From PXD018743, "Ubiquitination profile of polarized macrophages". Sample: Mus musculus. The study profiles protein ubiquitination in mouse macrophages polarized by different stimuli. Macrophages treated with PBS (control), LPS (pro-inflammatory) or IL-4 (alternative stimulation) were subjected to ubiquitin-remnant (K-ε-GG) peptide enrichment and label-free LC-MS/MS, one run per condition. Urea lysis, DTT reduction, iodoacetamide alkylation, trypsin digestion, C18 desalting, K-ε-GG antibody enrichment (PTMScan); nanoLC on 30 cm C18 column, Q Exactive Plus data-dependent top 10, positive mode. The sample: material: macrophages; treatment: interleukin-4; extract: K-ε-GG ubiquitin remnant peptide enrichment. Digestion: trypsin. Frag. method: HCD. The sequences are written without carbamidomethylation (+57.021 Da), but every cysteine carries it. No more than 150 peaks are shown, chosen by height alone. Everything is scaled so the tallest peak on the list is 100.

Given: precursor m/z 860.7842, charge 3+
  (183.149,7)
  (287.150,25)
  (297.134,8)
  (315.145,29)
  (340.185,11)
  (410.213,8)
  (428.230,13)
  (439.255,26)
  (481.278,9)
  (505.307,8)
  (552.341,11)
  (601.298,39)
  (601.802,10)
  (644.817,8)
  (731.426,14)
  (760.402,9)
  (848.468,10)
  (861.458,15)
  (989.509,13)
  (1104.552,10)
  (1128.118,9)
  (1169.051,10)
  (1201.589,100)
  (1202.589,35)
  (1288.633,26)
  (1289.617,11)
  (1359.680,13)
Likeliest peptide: QWLPLEVILEASPDGATSQQK[+114.0429]R, probable, 90%
Modifications: a diglycine remnant of ubiquitin on K21; Calculated monoisotopic mass: 2579.3344 Da; Mass error: -1.4 ppm; Matched intensity: 83%; Bonds covered: 8 of 21; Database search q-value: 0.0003; From protein: WD repeat- and FYVE domain-containing protein 4 (Wdfy4, E9Q2M9); Protein positions: 1887-1908; Protein's organism: Mus musculus; Measured neutral mass: 2579.331 Da; Residues the ladder does not order: Q1-W2, P4-E10, G15-T17, S18-R22
Peaks accounted for:
  1201.589 y10
  601.298 y10 2+
  1202.589 y10 13C
  315.145 b2
  439.255 int(PLEV)
  1288.633 y11
  287.150 a2
  428.230 b3
  989.509 y8
  1359.680 y12
  552.341 int(PLEVI)
  340.185 int(PLE)
  601.802 y10 2+ 13C
  848.468 b7-H2O
  1104.552 y9
  760.402 y5
  410.213 b3-H2O
  644.817 y11 2+
  297.134 b2-H2O